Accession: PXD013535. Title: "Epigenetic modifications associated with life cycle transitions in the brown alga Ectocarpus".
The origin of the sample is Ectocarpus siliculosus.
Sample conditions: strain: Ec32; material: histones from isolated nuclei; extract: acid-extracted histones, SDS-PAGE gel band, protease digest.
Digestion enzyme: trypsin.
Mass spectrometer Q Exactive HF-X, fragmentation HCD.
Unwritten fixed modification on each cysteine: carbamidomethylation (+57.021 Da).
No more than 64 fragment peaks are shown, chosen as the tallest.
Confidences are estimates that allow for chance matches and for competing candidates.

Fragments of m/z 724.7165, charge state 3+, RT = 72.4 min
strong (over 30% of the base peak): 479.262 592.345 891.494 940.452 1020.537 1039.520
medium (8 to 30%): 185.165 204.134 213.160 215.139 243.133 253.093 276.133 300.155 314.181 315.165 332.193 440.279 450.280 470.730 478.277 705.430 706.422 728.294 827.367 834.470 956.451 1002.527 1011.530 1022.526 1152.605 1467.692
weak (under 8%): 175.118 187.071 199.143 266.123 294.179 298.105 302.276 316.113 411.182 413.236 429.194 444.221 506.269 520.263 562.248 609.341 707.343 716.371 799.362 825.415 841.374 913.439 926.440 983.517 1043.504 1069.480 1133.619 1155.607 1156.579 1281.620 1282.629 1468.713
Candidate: VIAGHPSYDVIEGEILFQGK (99%)
PTMs: none
Formula: C100H154N24O30
Error: +0.6 ppm
Share of listed intensity explained: 76%
Bond coverage: 12 of 19
Protein: Uncharacterized protein ycf16 (ycf16, D1J705)
Position in protein: 53-72
Observed mass: 2171.128 Da
Order taken from the database: V1-I2, A3-H5, P6-D9, G19-K20
Assignments:
a2+	185.165
EG internal	187.071
y2+	204.134
b2+	213.160
IE-CO internal	215.139
IE internal	243.133
AGH internal	266.123
FQ internal	276.133
EGE-H2O internal	298.105
IEG internal	300.155
y3-H2O+	314.181
y3-NH3+	315.165
EGE internal	316.113
y3+	332.193
GEIL internal	413.236
a5+	450.280
b9++	470.730
b5+	478.277
y4+	479.262
b10++	520.263
PSYDV internal	562.248
y5+	592.345
y6+	705.430
y7+	834.470
y8+	891.494
b9+	940.452
y9-H2O+	1002.527
a10+	1011.530
y9+	1020.537
b10+	1039.520
y10+	1133.619
b11+	1152.605